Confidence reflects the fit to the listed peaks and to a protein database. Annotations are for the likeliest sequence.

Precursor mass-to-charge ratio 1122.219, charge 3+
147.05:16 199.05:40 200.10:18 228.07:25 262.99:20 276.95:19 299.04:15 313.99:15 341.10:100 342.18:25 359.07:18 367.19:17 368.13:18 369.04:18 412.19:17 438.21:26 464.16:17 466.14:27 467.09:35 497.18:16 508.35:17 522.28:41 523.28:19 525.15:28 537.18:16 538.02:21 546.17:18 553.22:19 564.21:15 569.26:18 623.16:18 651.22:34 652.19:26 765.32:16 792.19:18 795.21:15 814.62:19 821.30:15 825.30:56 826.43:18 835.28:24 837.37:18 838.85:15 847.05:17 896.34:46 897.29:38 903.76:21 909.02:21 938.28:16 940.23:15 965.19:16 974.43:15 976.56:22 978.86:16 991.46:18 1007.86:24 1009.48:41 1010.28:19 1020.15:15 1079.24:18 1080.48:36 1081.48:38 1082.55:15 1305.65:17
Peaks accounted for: {"147.05": "y1", "359.07": "y3", "522.28": "y4", "651.22": "y5", "825.30": "y6", "896.34": "y7", "1009.48": "y8", "1080.48": "y9", "341.10": "b3", "525.15": "b5", "623.16": "b13 2+", "1079.24": "b21 2+", "228.07": "y2-H2O", "991.46": "y8-H2O", "835.28": "b9-H2O", "199.05": "a2", "826.43": "y6 isotope", "1010.28": "y8 isotope"}
Putative peptide: LINLAAAEGHPSAVM[Oxidation]DMSFANQALAC[Propionamide]EYLVK [20%]; else LINLAAAEGHPSAVMDM[Oxidation]SFANQALAC[Propionamide]EYLVK [15%]; else none of these [65%]
Precursor neutral mass: 3363.635 Da

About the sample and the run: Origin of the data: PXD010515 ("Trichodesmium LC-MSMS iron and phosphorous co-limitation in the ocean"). organism=Trichodesmium erythraeum IMS101. Proteins were cut into peptides with trypsin. Acquisition was done on Orbitrap Fusion. Fragment m/z values are accurate only to about 0.5.